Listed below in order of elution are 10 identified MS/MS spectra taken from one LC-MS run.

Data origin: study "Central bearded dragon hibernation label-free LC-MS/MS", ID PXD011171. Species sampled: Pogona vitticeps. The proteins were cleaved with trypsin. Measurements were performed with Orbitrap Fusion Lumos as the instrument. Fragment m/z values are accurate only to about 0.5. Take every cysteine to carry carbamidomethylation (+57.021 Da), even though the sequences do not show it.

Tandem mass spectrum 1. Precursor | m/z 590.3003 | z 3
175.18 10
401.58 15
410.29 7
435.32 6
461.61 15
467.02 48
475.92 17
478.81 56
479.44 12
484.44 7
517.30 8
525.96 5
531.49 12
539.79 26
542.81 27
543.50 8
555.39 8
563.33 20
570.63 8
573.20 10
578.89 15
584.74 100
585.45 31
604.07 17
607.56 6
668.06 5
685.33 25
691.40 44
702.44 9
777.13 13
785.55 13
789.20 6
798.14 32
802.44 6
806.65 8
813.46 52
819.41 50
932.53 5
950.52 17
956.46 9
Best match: ASFQVGTEEEKKM(ox)LR
Estimated probability: 90%
Cleavages seen: 3 of 14
Fragment annotation: y1 175.18; y3 435.32; y4 563.33; b11^2 604.07; b12^2 668.06; b14^2 798.14; b6-NH3 573.20; b14-H2O^2 789.20; y8^2 or b10^2 539.79; y5 or b7 691.40; precursor-H2O^3 584.74

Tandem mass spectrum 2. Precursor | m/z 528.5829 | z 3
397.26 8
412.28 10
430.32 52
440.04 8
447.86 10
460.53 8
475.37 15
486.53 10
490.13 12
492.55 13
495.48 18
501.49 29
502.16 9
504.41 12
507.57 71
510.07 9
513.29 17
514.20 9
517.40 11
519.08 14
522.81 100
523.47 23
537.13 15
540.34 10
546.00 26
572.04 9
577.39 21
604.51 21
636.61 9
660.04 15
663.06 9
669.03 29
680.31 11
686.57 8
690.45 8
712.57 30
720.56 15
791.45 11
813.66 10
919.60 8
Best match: CSECKKTIM(ox)PGTR
Estimated probability: 99%
Cleavages seen: 9 of 12
Fragment annotation: y4 430.32; y5 577.39; y6 690.45; y7 791.45; y8 919.60; y8^2 460.53; y10^2 604.51; y11^2 669.03; y12^2 712.57; b4 537.13; b6^2 397.26; b7^2 447.86; b8^2 504.41; precursor-H2O^3 522.81

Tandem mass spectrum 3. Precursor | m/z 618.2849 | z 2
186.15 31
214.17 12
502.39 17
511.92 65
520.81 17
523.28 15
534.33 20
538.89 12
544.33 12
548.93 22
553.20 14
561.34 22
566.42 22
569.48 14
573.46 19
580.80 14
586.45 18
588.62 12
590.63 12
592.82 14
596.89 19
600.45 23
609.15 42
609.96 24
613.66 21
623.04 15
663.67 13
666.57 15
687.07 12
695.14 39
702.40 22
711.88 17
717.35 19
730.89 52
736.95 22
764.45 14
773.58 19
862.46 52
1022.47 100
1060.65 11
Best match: NVCCEAAQKR
Estimated probability: 99%
Cleavages seen: 6 of 9
Fragment annotation: y4 502.39; y5 573.46; y6 702.40; y7 862.46; y8 1022.47; y8^2 511.92; y9^2 561.34; b2 214.17; b4 534.33; b6-NH3 717.35; a2 186.15; precursor-H2O^2 609.15

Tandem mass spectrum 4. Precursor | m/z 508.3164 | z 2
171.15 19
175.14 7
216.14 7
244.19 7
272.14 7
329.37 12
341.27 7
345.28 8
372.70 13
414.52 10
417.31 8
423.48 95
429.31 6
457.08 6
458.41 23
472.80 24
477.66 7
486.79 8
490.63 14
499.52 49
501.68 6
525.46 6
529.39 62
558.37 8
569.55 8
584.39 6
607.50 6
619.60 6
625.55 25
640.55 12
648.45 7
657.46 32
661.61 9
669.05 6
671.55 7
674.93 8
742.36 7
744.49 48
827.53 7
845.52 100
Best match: SLAKSAVIAR
Estimated probability: 95%
Cleavages seen: 5 of 9
Fragment annotation: y1 175.14; y4 458.41; y5 529.39; y7 744.49; y7^2 372.70; b3 272.14; b6 558.37; b7 657.46; b7^2 329.37; y3-H2O 341.27; a3 244.19; precursor-H2O^2 499.52

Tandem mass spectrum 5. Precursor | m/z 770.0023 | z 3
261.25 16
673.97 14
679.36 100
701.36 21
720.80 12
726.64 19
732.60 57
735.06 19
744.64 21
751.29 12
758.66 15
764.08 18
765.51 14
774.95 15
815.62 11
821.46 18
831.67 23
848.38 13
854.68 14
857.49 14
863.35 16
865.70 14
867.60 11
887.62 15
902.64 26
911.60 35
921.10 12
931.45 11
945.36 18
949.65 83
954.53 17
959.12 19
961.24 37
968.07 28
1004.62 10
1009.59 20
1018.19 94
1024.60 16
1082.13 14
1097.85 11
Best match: ICHGDVCRCAEESCSLLNK
Estimated probability: 99%
Cleavages seen: 9 of 18
Fragment annotation: y2 261.25; y7 821.46; y14^2 863.35; y15^2 921.10; y16^2 949.65; y17^2 1018.19; y17^3 679.36; y18^2 1097.85; y18^3 732.60; b12^2 744.64; b15^2 911.60; b16^2 968.07; b17^2 1024.60; b16-H2O^2 959.12; precursor-H2O^3 764.08

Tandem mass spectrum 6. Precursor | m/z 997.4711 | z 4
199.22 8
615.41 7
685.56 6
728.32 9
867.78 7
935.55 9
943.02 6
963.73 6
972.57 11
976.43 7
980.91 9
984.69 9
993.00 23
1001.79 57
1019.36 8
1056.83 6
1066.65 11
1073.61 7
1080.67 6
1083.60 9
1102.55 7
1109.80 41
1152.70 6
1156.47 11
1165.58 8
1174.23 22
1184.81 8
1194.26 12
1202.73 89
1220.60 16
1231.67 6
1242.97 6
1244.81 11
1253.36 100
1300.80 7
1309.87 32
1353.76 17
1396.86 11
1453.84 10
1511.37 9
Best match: IISAHGCKVDNSSLTGESEPQTRSPDFTNENPLETR
Estimated probability: 90%
Cleavages seen: 14 of 35
Fragment annotation: y5 615.41; y8 972.57; y9 1073.61; y10 1220.60; y19^2 1109.80; y20^2 1174.23; y21^2 1202.73; y22^2 1253.36; y23^2 1309.87; y25^2 1396.86; y26^2 1453.84; y27^2 1511.37; y29^3 1083.60; b13^2 685.56; b22^2 1156.47; y23-H2O^2 1300.80; b19-H2O^2 984.69; a2 199.22; y17^2 or y27-H2O^3 1001.79; precursor-H2O^4 993.00

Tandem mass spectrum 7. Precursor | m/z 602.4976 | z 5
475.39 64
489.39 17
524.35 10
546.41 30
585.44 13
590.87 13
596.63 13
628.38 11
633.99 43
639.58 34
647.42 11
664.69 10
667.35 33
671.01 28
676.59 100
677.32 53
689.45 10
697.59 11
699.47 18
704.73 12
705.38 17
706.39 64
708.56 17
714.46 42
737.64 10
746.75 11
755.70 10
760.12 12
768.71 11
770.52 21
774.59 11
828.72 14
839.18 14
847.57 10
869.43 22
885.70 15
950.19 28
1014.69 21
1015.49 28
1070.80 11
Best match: KCSIPLANKPFVYHNEQIYCAPCAK
Estimated probability: 99%
Cleavages seen: 12 of 24
Fragment annotation: y4 475.39; y5 546.41; y6 706.39; y7 869.43; y11^2 677.32; b4 489.39; b6 699.47; b7 770.52; b13^2 760.12; b14^2 828.72; b15^2 885.70; b16^2 950.19; b17^3 676.59; b18^2 1070.80; b18^3 714.46; b16^3 or y15^3 633.99

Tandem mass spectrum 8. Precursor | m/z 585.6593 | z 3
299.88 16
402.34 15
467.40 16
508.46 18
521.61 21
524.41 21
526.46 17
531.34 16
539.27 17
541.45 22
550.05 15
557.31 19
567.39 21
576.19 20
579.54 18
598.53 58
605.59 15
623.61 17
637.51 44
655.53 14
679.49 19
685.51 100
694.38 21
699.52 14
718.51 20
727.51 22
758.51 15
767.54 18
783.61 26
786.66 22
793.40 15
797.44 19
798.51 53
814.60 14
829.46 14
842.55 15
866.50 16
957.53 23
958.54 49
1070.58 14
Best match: AGKPIGLCCISPVLAAK
Estimated probability: 99%
Cleavages seen: 9 of 16
Fragment annotation: y4 402.34; y6 598.53; y6^2 299.88; y7 685.51; y8 798.51; y9 958.54; y16^2 842.55; b5 467.40; b6 524.41; b7 637.51; b8 797.44; b9 957.53; b10 1070.58; b11^2 579.54

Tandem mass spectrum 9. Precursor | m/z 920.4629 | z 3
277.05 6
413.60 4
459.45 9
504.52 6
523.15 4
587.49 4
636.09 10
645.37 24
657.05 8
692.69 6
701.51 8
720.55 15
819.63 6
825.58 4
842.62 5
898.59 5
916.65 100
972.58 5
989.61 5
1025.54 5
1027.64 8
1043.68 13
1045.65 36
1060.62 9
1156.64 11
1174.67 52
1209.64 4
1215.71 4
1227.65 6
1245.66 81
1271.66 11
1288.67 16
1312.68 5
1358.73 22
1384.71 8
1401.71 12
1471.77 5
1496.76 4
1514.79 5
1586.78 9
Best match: QKEVNENFAIDLIAEEPVSEVETR
Estimated probability: 99%
Cleavages seen: 13 of 23
Fragment annotation: y4 504.52; y6 720.55; y7 819.63; y8 916.65; y9 1045.65; y10 1174.67; y11 1245.66; y12 1358.73; y13 1471.77; y14 1586.78; b7 842.62; b8 989.61; b9 1060.62; b10^2 587.49; b11 1288.67; b12 1401.71; b12^2 701.51; b13 1514.79; y8-H2O 898.59; y9-H2O 1027.64; y11-H2O 1227.65; b7-NH3 825.58; b8-NH3 972.58; b9-NH3 1043.68; b11-NH3 1271.66; b11-H2O^2 636.09; b12-NH3 1384.71; b12-H2O^2 692.69; b13-H2O 1496.76; b10-NH3 or y10-H2O 1156.64

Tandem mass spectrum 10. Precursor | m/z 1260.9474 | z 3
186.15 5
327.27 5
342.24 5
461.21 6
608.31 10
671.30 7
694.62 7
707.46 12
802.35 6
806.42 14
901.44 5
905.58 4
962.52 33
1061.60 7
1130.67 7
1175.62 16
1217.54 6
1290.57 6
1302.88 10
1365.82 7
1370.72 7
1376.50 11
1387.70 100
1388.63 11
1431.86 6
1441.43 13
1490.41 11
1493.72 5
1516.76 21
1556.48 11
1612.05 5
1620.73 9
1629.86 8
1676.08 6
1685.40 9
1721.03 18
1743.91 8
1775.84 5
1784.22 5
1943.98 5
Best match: NVQAEEMVEFSSGLKGMSLNLEPDNVGVVVFGNDR
Estimated probability: 99%
Cleavages seen: 23 of 34
Fragment annotation: y4 461.21; y5 608.31; y6 707.46; y7 806.42; y8 905.58; y9 962.52; y10 1061.60; y11 1175.62; y12 1290.57; y13 1387.70; y13^2 694.62; y14 1516.76; y15 1629.86; y16 1743.91; y18 1943.98; y21^2 1130.67; y25^2 1302.88; y26^2 1376.50; y28^2 1490.41; y30^2 1620.73; y33^2 1784.22; b3 342.24; b6 671.30; b7 802.35; b8 901.44; y13-NH3 1370.72; y27-H2O^2 1431.86; a2 186.15; a14 1493.72; y13 isotope 1388.63